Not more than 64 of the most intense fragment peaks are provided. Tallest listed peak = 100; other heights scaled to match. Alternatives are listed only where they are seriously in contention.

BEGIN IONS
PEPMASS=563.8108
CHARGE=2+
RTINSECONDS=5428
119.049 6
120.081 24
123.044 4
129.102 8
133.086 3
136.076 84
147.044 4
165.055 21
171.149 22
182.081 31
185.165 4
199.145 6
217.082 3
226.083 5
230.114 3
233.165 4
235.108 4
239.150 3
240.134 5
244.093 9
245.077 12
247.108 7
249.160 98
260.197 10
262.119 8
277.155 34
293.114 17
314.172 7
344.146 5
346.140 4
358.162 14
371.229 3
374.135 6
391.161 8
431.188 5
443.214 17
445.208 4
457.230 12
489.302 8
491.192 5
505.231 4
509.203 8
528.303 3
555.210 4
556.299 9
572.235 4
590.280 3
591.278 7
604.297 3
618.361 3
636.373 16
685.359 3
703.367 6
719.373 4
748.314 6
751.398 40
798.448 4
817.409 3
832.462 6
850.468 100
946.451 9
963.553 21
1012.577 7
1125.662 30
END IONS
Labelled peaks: 260.20: y2, 489.30: y4, 636.37: y5, 751.40: y6, 850.47: y7, 963.55: y8, 277.16: b2, 371.23: y3-NH3, 618.36: y5-H2O, 832.46: y7-H2O, 249.16: a2, 230.11: int(TQ), 120.08: F immonium, 136.08: Y immonium
Best candidate: YLVDFTQKI (99%)
Modified residues: none
Chemical formula: C54H83N11O15
Protein: Coiled-coil domain-containing protein 174 (CCDC174, Q6PII3)
Species: Homo sapiens
Measured neutral mass: 1125.607 Da
Likely also present: VVDEIFNEY [z=2] - 182.08: y1, 199.15: b2, 314.17: b3, 443.21: b4, 556.30: b5, 572.24: y4, 703.37: b6, 817.41: b7, 946.45: b8

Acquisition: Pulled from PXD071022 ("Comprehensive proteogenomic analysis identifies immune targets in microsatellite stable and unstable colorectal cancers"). Sample species: Homo sapiens. Frozen tumour tissue was homogenised and lysed in CHAPS. MHC I complexes were immunoprecipitated with W6/32, eluted with acid and peptides desalted on C18 stage tips. Runs used a nanoLC Aurora 25 cm C18 column with a 106 min gradient on an Orbitrap Ascend in DDA mode. Conditions of this sample: material: primary tumor tissue (colon); clinical group: colorectal adenocarcinoma; extract: HLA class I peptides (W6/32 immunoprecipitation). Measurement was carried out with no protease digestion. Spectra were acquired on Orbitrap Ascend.